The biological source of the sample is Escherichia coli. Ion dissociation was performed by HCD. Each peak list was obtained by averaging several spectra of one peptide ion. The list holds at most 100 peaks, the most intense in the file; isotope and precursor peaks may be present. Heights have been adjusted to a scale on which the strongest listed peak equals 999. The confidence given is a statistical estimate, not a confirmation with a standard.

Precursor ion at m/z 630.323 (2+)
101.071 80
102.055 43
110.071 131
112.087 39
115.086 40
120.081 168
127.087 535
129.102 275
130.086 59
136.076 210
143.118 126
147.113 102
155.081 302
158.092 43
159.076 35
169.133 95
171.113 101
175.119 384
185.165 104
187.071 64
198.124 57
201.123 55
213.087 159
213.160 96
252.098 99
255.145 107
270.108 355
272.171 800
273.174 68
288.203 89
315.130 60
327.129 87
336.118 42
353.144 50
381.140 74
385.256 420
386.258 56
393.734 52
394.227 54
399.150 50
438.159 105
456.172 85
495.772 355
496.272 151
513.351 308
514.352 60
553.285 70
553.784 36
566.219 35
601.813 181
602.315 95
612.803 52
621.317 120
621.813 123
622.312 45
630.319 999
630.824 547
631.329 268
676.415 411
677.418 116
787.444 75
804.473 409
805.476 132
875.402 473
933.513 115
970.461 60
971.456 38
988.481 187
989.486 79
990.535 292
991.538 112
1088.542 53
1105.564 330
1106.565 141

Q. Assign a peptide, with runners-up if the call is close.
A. GPDGEQYKLPR
How sure: 0.99
Alternatives: n/a

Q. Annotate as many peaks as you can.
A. 175.12: y1, 272.17: y2, 385.26: y3, 513.35: y4, 676.42: y5, 804.47: y6, 933.51: y7, 990.54: y8, 495.77: y8 2+, 1105.56: y9, 553.29: y9 2+, 601.81: y10 2+, 155.08: b2, 270.11: b3, 327.13: b4, 456.17: b5, 988.48: b9, 158.09: y1-NH3, 255.15: y2-NH3, 787.44: y6-NH3, 394.23: y6-NH3 2+, 1088.54: y9-NH3, 252.10: b3-H2O, 438.16: b5-H2O, 566.22: b6-H2O, 970.46: b9-H2O, 127.09: a2, 621.32: p-H2O 2+, 621.81: p-NH3 2+, 630.32: p 2+, 159.08: GE-CO internal, 187.07: GE internal, 213.09: PD internal, 315.13: GEQ internal, 399.15: PDGE internal, 101.07: Q immonium, 102.06: E immonium, 112.09: R-NH3 immonium, 136.08: Y immonium, 273.17: y2 isotope, 386.26: y3 isotope, 496.27: y8 2+ isotope, 514.35: y4 isotope, 553.78: y9 2+ isotope, 602.32: y10 2+ isotope, 622.31: p-NH3 2+ isotope, 630.82: p 2+ isotope, 631.33: p 2+ 2nd isotope, 677.42: y5 isotope, 805.48: y6 isotope, 971.46: b9-H2O isotope, 989.49: b9 isotope, 991.54: y8 isotope, 1106.57: y9 isotope

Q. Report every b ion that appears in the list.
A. b2, b3, b4, b5 and b9.

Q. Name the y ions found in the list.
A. y1, y2, y3, y4, y5, y6, y7, y8, y9 and y10.

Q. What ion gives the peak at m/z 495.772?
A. At m/z 495.772: y8 2+, corresponding to the last 8 residues (GEQYKLPR), charge 2+.

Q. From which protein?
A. Aerobic respiration control protein ArcA (arcA, P0A9Q1), residues 153 to 163.